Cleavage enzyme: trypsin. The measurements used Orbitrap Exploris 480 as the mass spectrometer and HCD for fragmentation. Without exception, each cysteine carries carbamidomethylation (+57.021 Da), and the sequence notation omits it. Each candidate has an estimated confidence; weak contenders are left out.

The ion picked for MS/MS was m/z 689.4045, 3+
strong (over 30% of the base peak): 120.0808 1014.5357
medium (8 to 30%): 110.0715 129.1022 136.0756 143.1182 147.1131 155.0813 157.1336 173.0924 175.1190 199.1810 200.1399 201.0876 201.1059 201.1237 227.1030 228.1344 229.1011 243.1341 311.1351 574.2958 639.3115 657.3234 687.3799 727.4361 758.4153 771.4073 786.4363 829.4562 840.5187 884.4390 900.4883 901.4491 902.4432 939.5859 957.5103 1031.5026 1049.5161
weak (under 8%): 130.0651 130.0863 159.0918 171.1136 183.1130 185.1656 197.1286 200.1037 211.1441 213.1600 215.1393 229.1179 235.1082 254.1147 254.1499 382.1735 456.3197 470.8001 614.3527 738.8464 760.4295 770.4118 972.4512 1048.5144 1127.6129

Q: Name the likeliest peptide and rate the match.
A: KVSLADLIVLGGAAAIEQAAR
Match confidence: 99%
Not ruled out: nothing close

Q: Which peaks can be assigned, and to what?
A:
y1	175.1190
int. GAA	200.1037
b2-NH3	211.1441
int. LGG	228.1344
y5	574.2958
b6	614.3527
y6	687.3799
b7	727.4361
y7	758.4153
y8	829.4562
b8	840.5187
y9	900.4883
b9	939.5859
y10	957.5103
y11	1014.5357
y12	1127.6129

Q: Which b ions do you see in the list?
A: b6, b7, b8 and b9.